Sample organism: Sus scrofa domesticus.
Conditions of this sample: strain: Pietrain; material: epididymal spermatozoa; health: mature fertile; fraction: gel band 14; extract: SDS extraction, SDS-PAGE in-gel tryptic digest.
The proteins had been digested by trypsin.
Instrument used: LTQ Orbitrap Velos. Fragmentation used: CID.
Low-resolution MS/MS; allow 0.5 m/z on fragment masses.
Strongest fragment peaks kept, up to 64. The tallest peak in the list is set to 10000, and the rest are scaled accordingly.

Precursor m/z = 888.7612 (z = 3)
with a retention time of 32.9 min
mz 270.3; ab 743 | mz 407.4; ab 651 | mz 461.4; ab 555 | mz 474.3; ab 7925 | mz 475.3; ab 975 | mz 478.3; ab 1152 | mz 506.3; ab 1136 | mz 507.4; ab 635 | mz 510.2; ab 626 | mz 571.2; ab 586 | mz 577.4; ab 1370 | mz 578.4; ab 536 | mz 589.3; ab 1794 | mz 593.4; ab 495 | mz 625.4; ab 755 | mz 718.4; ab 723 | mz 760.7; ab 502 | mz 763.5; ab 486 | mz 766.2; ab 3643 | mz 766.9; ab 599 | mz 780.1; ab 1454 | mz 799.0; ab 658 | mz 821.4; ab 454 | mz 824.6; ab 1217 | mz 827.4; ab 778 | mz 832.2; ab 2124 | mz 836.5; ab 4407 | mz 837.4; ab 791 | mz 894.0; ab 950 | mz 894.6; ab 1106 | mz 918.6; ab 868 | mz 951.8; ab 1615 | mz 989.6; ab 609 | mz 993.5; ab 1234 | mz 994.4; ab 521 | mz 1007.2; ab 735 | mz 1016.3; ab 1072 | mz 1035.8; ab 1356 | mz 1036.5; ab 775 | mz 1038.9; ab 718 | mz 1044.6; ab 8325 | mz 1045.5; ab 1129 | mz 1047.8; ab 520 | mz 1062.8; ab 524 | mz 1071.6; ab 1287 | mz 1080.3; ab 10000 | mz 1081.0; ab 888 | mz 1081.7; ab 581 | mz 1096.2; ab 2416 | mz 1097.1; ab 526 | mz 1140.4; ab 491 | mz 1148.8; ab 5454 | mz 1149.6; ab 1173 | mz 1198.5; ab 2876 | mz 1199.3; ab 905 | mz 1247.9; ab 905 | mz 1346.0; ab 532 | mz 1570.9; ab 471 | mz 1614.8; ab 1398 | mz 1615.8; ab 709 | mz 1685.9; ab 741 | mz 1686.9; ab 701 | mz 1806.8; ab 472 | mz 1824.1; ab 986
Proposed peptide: AVVVHAGEDDLGRGGNQASLEN[Deamidated]GNAGR
P(correct): 0.95
PTMs: deamidation on N22 | Formula: C107H174N38O42 | Calculated mass: 2663.2648 Da | Explained intensity: 74% | Bond coverage: 15 of 26 | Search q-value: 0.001 | Measured neutral mass: 2663.262 Da | Order not fixed by the main ion series: A1-V2, G12-Q17, S19-L20, G23-R27
Peaks accounted for:
474.3 → y5
589.3 → y6
718.4 → y7
918.6 → y9
989.6 → y10
780.1 → y16(2+)
836.5 → y17(2+)
894.0 → y18(2+)
951.8 → y19(2+)
1016.3 → y20(2+)
1044.6 → y21(2+)
1080.3 → y22(2+)
1148.8 → y23(2+)
766.2 → y23(3+)
1198.5 → y24(2+)
799.0 → y24(3+)
1247.9 → y25(2+)
832.2 → y25(3+)
270.3 → b3
506.3 → b5
577.4 → b6
763.5 → b8
993.5 → b10
1096.2 → b22(2+)
571.2 → y6-H2O
827.4 → y17-H2O(2+)
1035.8 → y21-H2O(2+)
478.3 → a5
475.3 → y5 iso1
578.4 → b6 iso1
994.4 → b10 iso1